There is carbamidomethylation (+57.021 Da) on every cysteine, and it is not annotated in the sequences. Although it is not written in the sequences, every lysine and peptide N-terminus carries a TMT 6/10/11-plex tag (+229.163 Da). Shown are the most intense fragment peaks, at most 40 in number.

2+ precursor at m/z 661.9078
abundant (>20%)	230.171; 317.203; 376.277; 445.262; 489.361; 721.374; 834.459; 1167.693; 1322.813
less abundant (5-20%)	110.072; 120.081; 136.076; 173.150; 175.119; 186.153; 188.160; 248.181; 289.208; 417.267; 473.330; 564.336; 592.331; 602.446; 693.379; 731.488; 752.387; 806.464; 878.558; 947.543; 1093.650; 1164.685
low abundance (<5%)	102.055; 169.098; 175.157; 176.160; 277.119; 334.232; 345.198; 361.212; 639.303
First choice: SQFEILK [uncertain, 50%] or SQFELLK [uncertain, 50%]
Leucine and isoleucine cannot be told apart here.
Measured neutral mass: 1321.801 Da
Fragment ions for the leading candidate: 102.055 Imm-E, 120.081 Imm-F, 230.171 whole tag, 277.119 int. FE, 289.208 a1+, 317.203 b1+, 376.277 y1+, 417.267 a2+, 445.262 b2+, 489.361 y2+, 564.336 a3+, 592.331 b3+, 602.446 y3+, 693.379 a4+, 721.374 b4+, 731.488 y4+, 806.464 a5+, 834.459 b5+, 878.558 y5+, 947.543 b6+, 1322.813 p+

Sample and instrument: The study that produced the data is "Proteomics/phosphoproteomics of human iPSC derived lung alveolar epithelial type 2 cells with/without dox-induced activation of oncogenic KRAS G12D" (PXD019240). Sample: Homo sapiens. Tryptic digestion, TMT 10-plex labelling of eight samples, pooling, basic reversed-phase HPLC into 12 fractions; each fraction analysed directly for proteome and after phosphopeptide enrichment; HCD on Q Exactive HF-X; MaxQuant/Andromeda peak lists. Conditions of this sample: strain: iPSC line with NKX2-1 GFP and SFTPC tdTomato reporters; material: iPSC-derived alveolar epithelial type 2 cells; genotype: doxycycline-inducible KRAS G12D in AAVS1; extract: whole proteome; tmt mix: doxycycline vs vehicle. Proteolysis was carried out with trypsin. Analysis was carried out on Q Exactive HF-X. These are deconvoluted peaks, so an ion of higher charge, the precursor included, can appear at its 1+ m/z.